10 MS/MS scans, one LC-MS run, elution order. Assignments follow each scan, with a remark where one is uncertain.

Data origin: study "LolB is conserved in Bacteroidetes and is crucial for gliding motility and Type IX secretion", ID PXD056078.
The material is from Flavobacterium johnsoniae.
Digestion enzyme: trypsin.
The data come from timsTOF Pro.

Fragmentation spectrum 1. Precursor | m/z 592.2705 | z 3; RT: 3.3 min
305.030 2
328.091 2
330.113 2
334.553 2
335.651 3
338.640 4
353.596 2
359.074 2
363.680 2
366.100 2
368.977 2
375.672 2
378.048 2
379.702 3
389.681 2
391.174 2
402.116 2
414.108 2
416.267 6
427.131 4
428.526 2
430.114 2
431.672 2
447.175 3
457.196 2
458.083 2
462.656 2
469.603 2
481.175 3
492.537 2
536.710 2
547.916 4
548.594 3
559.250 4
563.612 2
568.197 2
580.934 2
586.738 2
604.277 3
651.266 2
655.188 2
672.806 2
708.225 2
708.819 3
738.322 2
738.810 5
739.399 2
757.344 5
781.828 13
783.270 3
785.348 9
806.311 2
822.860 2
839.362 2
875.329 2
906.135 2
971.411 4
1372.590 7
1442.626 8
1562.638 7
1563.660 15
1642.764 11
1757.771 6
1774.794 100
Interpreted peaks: 559.25 = y15³⁺; 738.32 = y13²⁺; 757.34 = b14²⁺; 781.83 = y14²⁺; 785.35 = y7; 971.41 = y9; 1442.63 = b13; 1562.64 = y14
Possible peptides:
1. VISHETHGEDEHAAKD, 75%

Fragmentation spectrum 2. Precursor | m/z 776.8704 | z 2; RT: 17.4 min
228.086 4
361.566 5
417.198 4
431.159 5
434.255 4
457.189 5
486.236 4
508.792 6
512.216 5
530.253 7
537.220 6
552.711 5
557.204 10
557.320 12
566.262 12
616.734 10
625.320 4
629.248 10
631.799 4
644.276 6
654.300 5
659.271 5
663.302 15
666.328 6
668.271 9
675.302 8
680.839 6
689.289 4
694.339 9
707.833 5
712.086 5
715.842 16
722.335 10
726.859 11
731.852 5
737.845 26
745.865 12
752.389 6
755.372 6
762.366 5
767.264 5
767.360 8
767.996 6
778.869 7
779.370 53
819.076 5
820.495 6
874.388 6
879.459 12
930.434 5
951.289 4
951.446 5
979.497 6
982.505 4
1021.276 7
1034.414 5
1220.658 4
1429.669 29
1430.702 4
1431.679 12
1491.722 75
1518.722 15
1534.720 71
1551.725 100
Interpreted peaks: 566.26 = y5; 654.30 = y14-H2O²⁺; 663.30 = y14²⁺; 675.30 = b7; 779.37 = y8; 979.50 = y10
Possible peptides:
1. INGSSDTVGGVTC(cam)ASK, 75%

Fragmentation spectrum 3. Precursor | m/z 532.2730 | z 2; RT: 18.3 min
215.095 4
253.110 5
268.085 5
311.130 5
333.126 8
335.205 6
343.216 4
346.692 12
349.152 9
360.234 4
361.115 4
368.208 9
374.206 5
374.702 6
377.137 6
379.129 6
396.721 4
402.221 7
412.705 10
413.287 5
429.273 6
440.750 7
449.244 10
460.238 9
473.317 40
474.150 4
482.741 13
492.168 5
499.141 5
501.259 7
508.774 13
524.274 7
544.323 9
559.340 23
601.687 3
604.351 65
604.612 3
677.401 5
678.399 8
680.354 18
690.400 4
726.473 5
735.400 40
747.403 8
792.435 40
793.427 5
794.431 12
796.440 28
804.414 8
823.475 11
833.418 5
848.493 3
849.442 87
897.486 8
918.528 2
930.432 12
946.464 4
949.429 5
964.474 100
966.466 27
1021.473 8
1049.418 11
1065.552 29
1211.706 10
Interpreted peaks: 311.13 = b4-H2O; 360.23 = y2; 368.21 = y5²⁺; 396.72 = y6²⁺; 473.32 = y3; 482.74 = y8²⁺; 604.35 = y4; 735.40 = y5; 792.44 = y6; 849.44 = y7; 946.46 = y8-H2O; 964.47 = y8
Possible peptides:
1. VDGGMMLK(cam)R, 75%

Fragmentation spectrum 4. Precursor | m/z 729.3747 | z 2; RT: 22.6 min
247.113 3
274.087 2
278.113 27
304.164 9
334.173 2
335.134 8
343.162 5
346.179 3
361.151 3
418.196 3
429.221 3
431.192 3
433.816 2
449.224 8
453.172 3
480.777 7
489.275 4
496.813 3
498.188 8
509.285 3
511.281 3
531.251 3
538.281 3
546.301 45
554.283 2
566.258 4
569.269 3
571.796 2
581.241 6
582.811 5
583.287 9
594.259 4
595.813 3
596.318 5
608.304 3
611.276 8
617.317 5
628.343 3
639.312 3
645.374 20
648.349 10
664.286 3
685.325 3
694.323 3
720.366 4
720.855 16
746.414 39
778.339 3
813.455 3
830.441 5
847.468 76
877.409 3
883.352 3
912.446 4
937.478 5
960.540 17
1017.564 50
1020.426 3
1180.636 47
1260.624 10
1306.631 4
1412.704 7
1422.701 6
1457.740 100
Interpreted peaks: 278.11 = b2; 304.16 = y2; 334.17 = internal YGL; 335.13 = internal NYG; 480.78 = y8²⁺; 489.28 = y3; 509.29 = y9²⁺; 546.30 = y4; 583.29 = a5; 594.26 = b5-NH3; 611.28 = b5; 628.34 = y5-NH3; 645.37 = y5; 694.32 = b6-H2O; 720.37 = precursor-H2O²⁺; 720.86 = precursor-NH3²⁺; 746.41 = y6; 830.44 = y7-NH3; 847.47 = y7; 912.45 = b8; 960.54 = y8; 1017.56 = y9; 1180.64 = y10; 1457.74 = precursor
Possible peptides:
1. YNYGLTTVGK(cam)ER, 75%

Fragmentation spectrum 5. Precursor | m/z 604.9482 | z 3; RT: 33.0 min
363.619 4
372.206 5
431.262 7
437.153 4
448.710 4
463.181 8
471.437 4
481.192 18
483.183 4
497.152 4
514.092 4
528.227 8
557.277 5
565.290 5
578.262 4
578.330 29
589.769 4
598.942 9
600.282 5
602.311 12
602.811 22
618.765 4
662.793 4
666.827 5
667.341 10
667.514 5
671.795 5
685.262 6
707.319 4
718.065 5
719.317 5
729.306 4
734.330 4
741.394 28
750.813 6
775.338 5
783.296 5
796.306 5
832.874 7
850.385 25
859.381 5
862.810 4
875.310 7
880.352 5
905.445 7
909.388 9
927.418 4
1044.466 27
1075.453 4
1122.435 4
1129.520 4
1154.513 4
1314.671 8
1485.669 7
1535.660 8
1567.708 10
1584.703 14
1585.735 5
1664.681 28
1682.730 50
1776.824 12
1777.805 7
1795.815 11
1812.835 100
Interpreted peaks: 431.26 = y4; 463.18 = b4-H2O; 481.19 = b4; 528.23 = b9-NH3²⁺; 565.29 = y9-NH3²⁺; 578.33 = y5; 598.94 = precursor-H2O³⁺; 602.31 = y10²⁺; 666.83 = y11²⁺; 734.33 = y12-H2O²⁺; 741.39 = y6; 850.39 = y14²⁺; 909.39 = b8; 1314.67 = y11-H2O; 1485.67 = y12; 1535.66 = b13-H2O; 1567.71 = y13-NH3; 1584.70 = y13; 1682.73 = y14-NH3; 1812.84 = precursor
Possible peptides:
1. IDVEEGNKYYFGNIK + an aluminium ion in place of three protons (+23.958 Da) (site open), 90%

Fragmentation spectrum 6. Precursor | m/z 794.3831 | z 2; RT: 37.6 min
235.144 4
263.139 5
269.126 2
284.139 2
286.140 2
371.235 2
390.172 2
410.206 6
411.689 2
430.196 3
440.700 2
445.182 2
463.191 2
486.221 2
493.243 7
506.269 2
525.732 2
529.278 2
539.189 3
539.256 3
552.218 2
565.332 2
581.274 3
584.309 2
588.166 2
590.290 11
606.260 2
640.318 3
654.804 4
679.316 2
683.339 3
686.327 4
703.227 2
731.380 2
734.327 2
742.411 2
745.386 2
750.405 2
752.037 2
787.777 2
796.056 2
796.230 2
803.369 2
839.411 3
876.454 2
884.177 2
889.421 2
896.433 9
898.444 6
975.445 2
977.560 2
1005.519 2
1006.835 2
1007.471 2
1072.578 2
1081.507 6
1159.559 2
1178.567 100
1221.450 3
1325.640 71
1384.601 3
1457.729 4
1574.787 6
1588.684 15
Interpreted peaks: 235.14 = a2; 263.14 = b2; 410.21 = b3; 411.69 = y8-NH3²⁺; 493.24 = y5; 539.26 = internal PGQGAQ; 581.27 = y12-NH3²⁺; 640.32 = y6; 654.80 = y13-NH3²⁺; 803.37 = b8-NH3; 839.41 = y8; 896.43 = y9; 1007.47 = y10-NH3; 1081.51 = y11; 1178.57 = y12; 1325.64 = y13
Possible peptides:
1. YVFPGQGAQFTGMGK, 99%
Precursor error: -2.2 ppm
Cleavages seen: 7 of 14

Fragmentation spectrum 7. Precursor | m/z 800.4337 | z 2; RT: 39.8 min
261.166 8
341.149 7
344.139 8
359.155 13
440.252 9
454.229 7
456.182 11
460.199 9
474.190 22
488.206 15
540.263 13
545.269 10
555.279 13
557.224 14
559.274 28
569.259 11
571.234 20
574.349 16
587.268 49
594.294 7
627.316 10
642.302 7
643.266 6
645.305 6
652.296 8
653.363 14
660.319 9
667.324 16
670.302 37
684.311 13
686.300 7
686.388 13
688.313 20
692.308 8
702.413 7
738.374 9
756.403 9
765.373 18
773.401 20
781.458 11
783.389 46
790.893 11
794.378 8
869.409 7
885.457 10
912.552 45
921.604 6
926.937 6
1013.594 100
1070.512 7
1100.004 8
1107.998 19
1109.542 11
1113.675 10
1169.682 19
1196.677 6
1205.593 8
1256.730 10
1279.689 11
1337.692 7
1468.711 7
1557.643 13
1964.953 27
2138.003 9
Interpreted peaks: 344.14 = b3; 359.16 = internal DSGV; 488.21 = b5; 559.27 = a6; 569.26 = b6-H2O; 574.35 = y5; 587.27 = b6; 660.32 = a7; 670.30 = b7-H2O; 686.39 = y14²⁺; 688.31 = b7; 702.41 = y7; 781.46 = y8-H2O; 783.39 = b8-H2O; 912.55 = y9; 1013.59 = y10; 1169.68 = y12; 1256.73 = y13
Possible peptides:
1. LDDSGVTIPGANVTLK, 99%
Precursor error: +0.8 ppm
Cleavages seen: 8 of 15
Source protein: Outer membrane receptor proteins, mostly Fe transport (SAMN05444388_101690, A0A1M5H4G5)

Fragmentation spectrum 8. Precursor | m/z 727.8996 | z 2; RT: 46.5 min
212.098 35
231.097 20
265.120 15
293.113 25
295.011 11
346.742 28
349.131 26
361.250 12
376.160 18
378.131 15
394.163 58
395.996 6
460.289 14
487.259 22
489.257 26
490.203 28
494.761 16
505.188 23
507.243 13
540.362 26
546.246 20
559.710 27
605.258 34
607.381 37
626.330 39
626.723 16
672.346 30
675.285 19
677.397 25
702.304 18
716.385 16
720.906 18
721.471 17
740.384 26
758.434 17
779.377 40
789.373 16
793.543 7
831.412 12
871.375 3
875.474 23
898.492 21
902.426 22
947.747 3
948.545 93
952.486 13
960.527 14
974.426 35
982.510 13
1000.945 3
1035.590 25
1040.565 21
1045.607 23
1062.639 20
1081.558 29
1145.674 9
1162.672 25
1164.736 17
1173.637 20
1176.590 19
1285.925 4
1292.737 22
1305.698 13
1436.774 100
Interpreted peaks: 265.12 = a2; 293.11 = b2; 361.25 = y3; 394.16 = b3; 507.24 = b4; 607.38 = y5; 948.55 = y8; 1145.67 = y10-NH3; 1162.67 = y10
Possible peptides:
1. YETINNLFVITK, 50%

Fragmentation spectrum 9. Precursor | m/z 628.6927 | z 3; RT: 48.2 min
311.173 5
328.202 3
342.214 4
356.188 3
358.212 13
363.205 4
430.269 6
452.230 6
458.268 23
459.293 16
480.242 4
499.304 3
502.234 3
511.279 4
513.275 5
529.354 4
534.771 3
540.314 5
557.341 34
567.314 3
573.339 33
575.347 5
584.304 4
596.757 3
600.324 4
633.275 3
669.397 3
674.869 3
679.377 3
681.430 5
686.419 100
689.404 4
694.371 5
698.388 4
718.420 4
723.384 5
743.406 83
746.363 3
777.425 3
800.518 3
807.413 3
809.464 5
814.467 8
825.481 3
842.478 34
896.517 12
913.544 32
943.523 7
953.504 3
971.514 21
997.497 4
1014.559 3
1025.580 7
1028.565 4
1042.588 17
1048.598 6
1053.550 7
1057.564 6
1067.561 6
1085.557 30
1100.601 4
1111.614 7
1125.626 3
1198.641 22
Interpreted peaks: 363.21 = b7-H2O²⁺; 458.27 = b4; 459.29 = y4; 534.77 = b10-NH3²⁺; 540.31 = b5-NH3; 557.34 = b5; 573.34 = y5; 669.40 = y6-NH3; 686.42 = y6; 743.41 = b7; 842.48 = b8; 896.52 = y8-NH3; 913.54 = y8; 943.52 = a9; 953.50 = b9-H2O; 971.51 = b9; 1042.59 = y9; 1057.56 = a10; 1085.56 = b10; 1198.64 = b11
Possible peptides:
1. RTSLVEGVENILNLQAK, 99%
Precursor error: +4.6 ppm
Cleavages seen: 9 of 16
Source protein: Ferritin (SAMN05444388_109126, A0A1M5S586)

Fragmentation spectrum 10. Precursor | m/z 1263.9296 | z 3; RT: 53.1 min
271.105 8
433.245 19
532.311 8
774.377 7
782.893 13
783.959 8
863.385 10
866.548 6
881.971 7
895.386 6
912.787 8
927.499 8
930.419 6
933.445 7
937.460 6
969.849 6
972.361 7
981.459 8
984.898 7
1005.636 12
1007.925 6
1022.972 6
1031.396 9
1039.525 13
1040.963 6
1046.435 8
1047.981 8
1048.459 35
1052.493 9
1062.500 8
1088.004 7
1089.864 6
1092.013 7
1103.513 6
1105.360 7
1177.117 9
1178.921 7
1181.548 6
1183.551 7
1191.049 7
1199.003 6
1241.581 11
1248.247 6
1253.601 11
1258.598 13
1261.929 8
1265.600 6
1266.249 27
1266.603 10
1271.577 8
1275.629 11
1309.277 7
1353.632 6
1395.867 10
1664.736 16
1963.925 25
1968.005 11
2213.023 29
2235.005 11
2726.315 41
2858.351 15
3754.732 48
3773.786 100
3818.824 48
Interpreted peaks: 433.25 = y4; 532.31 = y5; 981.46 = y9; 1039.53 = y20²⁺; 1046.44 = b9-H2O; 1052.49 = y10; 1181.55 = y11; 2726.32 = y26
Possible peptides:
1. LAWDSWSAM(ox)PYDATTIQTATPATLEAGNDYVAQSK, 25%
2. LAW(ox)DSWSAMPYDATTIQTATPATLEAGNDYVAQSK, 15%
3. LAWDSW(ox)SAMPYDATTIQTATPATLEAGNDYVAQSK, 15%
Same sequence; the site is what is uncertain.